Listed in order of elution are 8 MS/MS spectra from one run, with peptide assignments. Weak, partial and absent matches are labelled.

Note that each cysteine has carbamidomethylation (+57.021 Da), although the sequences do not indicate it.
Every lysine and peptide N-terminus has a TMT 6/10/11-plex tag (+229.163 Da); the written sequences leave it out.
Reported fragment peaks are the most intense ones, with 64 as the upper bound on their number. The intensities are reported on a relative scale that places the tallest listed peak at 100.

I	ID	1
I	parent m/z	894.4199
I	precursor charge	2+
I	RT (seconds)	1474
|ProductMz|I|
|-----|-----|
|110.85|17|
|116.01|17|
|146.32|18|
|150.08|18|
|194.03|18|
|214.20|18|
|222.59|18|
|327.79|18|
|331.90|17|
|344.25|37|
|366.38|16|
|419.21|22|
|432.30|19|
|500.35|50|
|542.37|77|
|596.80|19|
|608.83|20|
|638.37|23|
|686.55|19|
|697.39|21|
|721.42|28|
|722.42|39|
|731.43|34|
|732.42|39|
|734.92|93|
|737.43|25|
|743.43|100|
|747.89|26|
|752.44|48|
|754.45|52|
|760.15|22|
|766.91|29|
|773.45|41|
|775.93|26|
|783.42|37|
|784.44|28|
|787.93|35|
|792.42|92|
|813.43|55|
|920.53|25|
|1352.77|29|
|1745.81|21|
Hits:
1. RRET(+79.97)PS(+79.97)PRPM(+15.99)R | 0.90
Mods: phosphorylation on T4, phosphorylation on S6 and oxidation on M10
Elemental formula: C64[13C]4H121N24[15N]O25P2S
Calculated mass: 1786.8266 Da
Precursor error: -0.8 ppm
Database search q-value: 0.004
Species: Homo sapiens
Fragment assignments:
- 419.21: y3+
- 542.37: b2+
- 754.45: b4-H3PO4+

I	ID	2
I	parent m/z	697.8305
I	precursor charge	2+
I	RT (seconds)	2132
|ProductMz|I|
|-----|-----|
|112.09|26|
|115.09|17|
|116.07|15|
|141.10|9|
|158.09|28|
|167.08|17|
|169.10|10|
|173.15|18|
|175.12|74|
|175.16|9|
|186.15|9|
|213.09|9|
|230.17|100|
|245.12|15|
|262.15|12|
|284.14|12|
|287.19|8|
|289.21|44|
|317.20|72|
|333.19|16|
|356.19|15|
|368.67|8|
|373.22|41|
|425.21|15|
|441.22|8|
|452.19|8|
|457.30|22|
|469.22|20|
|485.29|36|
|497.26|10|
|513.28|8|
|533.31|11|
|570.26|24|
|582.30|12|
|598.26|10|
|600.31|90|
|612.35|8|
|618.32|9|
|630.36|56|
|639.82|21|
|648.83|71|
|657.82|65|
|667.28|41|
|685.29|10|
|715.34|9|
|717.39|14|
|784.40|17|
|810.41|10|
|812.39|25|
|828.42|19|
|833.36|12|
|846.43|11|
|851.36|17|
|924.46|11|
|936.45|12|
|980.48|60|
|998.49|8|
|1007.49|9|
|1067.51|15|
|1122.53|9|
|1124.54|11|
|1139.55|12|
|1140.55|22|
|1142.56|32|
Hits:
1. SPAPDSAS(+79.97)PTR | 0.98
Mods: phosphorylation on S8
Elemental formula: C52[13C]4H93N15[15N]O23P
Calculated mass: 1393.6442 Da
Precursor error: +1.6 ppm
Species: Homo sapiens
Fragment assignments:
- 112.09: Imm-R-NH3
- 158.09: y1-NH3+
- 175.12: y1+
- 230.17: cleaved tag
- 289.21: a1+
- 317.20: b1+
- 356.19: y3-NH3+
- 373.22: y3+
- 457.30: a3+
- 485.29: b3+
- 513.28: y5-H3PO4+
- 600.31: y6-H3PO4+
- 715.34: y7-H3PO4+
- 784.40: b6+
- 812.39: y8-H3PO4+
- 924.46: b8-H3PO4+
- 980.48: y10-H3PO4+

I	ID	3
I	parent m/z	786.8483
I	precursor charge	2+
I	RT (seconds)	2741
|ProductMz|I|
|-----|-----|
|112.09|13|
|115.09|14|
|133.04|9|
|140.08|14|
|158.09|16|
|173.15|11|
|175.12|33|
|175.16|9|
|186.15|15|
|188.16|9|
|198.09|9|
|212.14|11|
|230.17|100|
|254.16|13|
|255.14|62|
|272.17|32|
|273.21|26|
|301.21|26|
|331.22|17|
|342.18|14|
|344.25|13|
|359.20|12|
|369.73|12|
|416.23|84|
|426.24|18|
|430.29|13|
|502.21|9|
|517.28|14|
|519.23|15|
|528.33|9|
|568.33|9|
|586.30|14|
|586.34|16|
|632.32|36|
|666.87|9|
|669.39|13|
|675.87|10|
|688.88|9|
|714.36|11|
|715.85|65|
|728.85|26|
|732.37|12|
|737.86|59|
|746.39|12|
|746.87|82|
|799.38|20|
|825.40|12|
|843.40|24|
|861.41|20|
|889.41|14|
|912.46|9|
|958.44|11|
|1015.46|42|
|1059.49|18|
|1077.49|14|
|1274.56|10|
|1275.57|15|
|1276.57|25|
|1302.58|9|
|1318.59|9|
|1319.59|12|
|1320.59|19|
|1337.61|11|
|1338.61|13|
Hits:
1. ADTS(+79.97)QEICSPR | 0.99
Mods: phosphorylation on S4
Elemental formula: C57[13C]4H103N17[15N]O26PS
Calculated mass: 1571.6854 Da
Precursor error: -2.1 ppm
Species: Homo sapiens
Fragment assignments:
- 112.09: Imm-R-NH3
- 133.04: Imm-C(cam)
- 158.09: y1-NH3+
- 175.12: y1+
- 230.17: cleaved tag
- 254.16: y2-H2O+
- 255.14: y2-NH3+
- 272.17: y2+
- 273.21: a1+
- 301.21: b1+
- 342.18: y3-NH3+
- 359.20: y3+
- 416.23: b2+
- 502.21: y4-NH3+
- 517.28: b3+
- 519.23: y4+
- 586.30: b4-H3PO4+
- 632.32: y5+
- 714.36: b5-H3PO4+
- 737.86: parent-H3PO4++
- 843.40: b6-H3PO4+
- 889.41: y7+
- 958.44: y8-H3PO4+
- 1059.49: y9-H3PO4+

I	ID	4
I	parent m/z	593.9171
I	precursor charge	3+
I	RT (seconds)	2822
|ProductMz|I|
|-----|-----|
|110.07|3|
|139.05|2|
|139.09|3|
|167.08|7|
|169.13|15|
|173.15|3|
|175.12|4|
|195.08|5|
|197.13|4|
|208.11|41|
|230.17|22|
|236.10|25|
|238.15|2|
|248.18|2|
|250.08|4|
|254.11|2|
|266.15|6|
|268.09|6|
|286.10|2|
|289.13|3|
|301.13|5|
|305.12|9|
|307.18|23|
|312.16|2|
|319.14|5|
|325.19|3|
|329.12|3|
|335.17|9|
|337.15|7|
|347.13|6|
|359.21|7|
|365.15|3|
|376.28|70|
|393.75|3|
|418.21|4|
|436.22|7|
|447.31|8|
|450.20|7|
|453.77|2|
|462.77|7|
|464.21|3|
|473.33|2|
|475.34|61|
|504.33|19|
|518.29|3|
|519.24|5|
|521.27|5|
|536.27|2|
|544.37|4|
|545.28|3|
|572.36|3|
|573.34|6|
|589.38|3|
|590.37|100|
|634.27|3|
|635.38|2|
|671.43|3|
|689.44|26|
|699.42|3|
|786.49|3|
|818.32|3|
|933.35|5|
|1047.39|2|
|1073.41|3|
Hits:
1. ECDS(+79.97)DDNMGAK | 0.99
Mods: phosphorylation on S4
Elemental formula: C61[13C]8H113N16[15N]2O30PS2
Calculated mass: 1778.7258 Da
Precursor error: +2.1 ppm
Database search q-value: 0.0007
Species: Homo sapiens
Fragment assignments:
- 230.17: cleaved tag
- 359.21: b1+
- 376.28: y1+
- 447.31: y2+
- 504.33: y3+
- 519.24: b2+
- 634.27: b3+
- 635.38: y4+
- 818.32: b5-H3PO4+
- 933.35: b6-H3PO4+
- 1047.39: b7-H3PO4+

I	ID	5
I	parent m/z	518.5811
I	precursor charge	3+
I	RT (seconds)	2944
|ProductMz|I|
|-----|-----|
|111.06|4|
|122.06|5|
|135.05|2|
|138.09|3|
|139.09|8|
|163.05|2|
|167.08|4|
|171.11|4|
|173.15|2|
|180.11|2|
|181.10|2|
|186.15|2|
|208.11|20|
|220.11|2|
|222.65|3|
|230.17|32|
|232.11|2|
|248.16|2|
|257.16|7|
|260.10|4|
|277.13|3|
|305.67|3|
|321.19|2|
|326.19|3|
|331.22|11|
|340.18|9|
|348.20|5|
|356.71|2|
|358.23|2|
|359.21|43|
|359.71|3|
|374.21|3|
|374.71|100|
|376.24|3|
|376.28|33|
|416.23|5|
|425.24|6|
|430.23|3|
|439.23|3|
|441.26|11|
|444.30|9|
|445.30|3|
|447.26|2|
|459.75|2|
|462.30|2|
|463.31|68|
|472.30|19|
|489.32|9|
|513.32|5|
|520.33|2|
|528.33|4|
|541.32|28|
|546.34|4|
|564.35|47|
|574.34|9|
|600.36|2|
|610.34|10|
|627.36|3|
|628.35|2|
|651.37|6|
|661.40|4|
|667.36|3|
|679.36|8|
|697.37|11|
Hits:
1. EIS(+79.97)SS(+79.97)PTSK | 0.70
2. EISS(+79.97)S(+79.97)PTSK | 0.25
Species: Homo sapiens
Fragment assignments (first sequence):
- 230.17: cleaved tag
- 331.22: a1+
- 359.21: b1+
- 376.28: y1+
- 444.30: a2+
- 445.30: y2-H2O+
- 463.31: y2+
- 472.30: b2+
- 541.32: b3-H3PO4+
- 546.34: y3-H2O+
- 564.35: y3+
- 628.35: b4-H3PO4+
- 661.40: y4+

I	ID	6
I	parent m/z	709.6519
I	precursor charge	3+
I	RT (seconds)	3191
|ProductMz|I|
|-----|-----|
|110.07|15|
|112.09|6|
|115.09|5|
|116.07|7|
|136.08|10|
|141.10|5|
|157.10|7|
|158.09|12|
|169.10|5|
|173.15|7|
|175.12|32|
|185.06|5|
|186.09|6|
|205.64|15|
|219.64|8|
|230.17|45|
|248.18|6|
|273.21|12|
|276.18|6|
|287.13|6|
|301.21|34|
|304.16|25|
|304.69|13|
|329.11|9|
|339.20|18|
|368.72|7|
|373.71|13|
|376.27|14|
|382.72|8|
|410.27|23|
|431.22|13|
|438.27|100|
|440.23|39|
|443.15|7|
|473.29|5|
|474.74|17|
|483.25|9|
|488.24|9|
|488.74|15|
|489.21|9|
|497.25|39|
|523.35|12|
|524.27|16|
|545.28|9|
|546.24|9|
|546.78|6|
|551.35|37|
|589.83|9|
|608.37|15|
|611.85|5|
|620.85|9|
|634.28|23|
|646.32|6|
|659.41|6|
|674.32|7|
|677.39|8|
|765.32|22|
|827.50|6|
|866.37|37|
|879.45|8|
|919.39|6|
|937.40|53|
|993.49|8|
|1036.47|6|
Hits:
1. AHLGS(+79.97)SDNVATMSNEER | 0.85
2. AHLGSS(+79.97)DNVATMSNEER | 0.10
Mods: phosphorylation on S5
Elemental formula: C79[13C]4H137N25[15N]O35PS
Calculated mass: 2125.9303 Da
Precursor error: +1.7 ppm
Species: Homo sapiens
Fragment assignments (first sequence):
- 110.07: Imm-H
- 112.09: Imm-R-NH3
- 158.09: y1-NH3+
- 175.12: y1+
- 219.64: b2++
- 230.17: cleaved tag
- 273.21: a1+
- 276.18: b3++
- 287.13: y2-NH3+
- 301.21: b1+
- 304.16: y2+
- 304.69: b4++
- 339.20: b5-H3PO4++
- 382.72: b6-H3PO4++
- 410.27: a2+
- 438.27: b2+
- 440.23: b7-H3PO4++
- 489.21: b7++
- 497.25: b8-H3PO4++
- 523.35: a3+
- 546.24: b8++
- 546.78: b9-H3PO4++
- 551.35: b3+
- 608.37: b4+
- 634.28: y5+
- 677.39: b5-H3PO4+
- 765.32: y6+
- 866.37: y7+
- 879.45: b7-H3PO4+
- 919.39: y8-H2O+
- 937.40: y8+
- 993.49: b8-H3PO4+
- 1036.47: y9+

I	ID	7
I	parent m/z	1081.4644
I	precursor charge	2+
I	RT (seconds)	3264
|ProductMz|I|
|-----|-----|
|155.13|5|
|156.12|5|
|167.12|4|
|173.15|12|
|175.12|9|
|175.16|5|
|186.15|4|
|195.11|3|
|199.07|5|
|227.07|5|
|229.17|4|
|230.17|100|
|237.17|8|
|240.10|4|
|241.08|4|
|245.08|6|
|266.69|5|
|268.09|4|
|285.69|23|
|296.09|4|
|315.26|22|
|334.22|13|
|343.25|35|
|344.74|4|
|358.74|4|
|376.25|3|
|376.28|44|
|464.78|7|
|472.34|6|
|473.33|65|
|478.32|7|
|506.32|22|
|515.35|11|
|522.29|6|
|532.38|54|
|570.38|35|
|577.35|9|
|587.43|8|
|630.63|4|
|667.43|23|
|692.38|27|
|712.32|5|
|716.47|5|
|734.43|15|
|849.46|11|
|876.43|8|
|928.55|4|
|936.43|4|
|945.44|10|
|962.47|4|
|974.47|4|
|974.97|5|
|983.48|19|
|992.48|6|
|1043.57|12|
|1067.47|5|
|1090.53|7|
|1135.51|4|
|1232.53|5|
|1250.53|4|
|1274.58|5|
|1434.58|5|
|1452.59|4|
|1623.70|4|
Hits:
1. LYADS(+79.97)DS(+79.97)GDDSDKR | 0.85
2. something unlisted | 0.15
Mods: phosphorylation on S5 and phosphorylation on S7
Elemental formula: C77[13C]8H136N20[15N]2O39P2
Calculated mass: 2160.9019 Da
Precursor error: +5.7 ppm
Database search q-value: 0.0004
Species: Homo sapiens
Fragment assignments:
- 175.12: y1+
- 230.17: cleaved tag
- 315.26: a1+
- 343.25: b1+
- 478.32: a2+
- 506.32: b2+
- 515.35: y2-NH3+
- 532.38: y2+
- 577.35: b3+
- 692.38: b4+
- 734.43: y4+
- 849.46: y5+
- 876.43: b6-H3PO4+
- 1090.53: y8-H3PO4+

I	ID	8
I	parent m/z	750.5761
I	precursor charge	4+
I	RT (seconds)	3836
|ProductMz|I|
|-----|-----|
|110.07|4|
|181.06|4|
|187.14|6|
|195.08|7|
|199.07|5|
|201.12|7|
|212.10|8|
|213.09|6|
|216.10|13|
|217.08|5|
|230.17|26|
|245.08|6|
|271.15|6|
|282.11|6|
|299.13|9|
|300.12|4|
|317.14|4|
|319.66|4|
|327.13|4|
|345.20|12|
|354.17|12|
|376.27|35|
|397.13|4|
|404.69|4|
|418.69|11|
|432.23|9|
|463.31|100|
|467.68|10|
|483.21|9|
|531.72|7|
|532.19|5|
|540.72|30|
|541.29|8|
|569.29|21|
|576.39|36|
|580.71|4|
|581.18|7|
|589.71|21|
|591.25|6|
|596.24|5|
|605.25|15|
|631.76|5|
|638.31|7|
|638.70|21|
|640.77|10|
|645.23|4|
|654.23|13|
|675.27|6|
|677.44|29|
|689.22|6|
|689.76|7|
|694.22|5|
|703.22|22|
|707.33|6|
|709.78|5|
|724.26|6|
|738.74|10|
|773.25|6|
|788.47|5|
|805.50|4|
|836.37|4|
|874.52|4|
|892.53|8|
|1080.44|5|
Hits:
1. DSHS(+79.97)S(+79.97)EEDEASSQTDLSQTISK | 0.99
Mods: phosphorylation on S4 and phosphorylation on S5
Elemental formula: C109[13C]8H191N29[15N]2O56P2
Calculated mass: 2998.2735 Da
Precursor error: +0.6 ppm
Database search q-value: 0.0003
Species: Homo sapiens
Fragment assignments:
- 110.07: Imm-H
- 199.07: int. TD-H2O
- 201.12: int. LS
- 216.10: int. SQ
- 217.08: int. TD
- 230.17: cleaved tag
- 245.08: int. ED
- 299.13: int. SQT-H2O
- 317.14: int. SQT
- 319.66: b4-H3PO4++
- 345.20: b1+
- 376.27: y1+
- 432.23: b2+
- 463.31: y2+
- 467.68: b6-H3PO4++
- 541.29: a3+
- 569.29: b3+
- 576.39: y3+
- 581.18: b7++
- 589.71: b8-H3PO4++
- 638.31: b4-H3PO4+
- 638.70: b8++
- 654.23: b9-H3PO4++
- 677.44: y4+
- 689.76: b10-H3PO4++
- 694.22: b9-H2O++
- 703.22: b9++
- 738.74: b10++
- 773.25: b11-H2O++
- 788.47: y5-NH3+
- 805.50: y5+
- 874.52: y6-H2O+
- 892.53: y6+

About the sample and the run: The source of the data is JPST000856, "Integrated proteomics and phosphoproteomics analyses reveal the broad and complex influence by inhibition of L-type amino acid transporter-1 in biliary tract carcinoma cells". The sample derives from Homo sapiens. Recorded for this sample: strain: KKU-055; material: biliary tract cancer cells; extract: IMAC phosphopeptide enrichment. The peptides result from digestion with trypsin. These spectra were measured on Q Exactive.